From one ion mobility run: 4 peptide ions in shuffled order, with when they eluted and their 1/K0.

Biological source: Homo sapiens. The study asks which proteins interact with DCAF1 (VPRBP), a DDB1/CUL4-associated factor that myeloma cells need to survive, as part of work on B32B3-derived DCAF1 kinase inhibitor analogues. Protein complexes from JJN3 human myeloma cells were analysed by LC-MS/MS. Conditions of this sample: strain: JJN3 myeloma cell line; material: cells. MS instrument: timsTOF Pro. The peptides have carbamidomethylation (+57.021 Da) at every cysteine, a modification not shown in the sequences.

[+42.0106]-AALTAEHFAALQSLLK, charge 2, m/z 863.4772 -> 1/K0 1.119, RT 107.9 min
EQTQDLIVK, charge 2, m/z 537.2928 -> 1/K0 0.874, RT 45.3 min
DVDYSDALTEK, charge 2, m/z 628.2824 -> 1/K0 0.901, RT 60.3 min
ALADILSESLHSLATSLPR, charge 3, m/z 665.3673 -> 1/K0 0.930, RT 112.9 min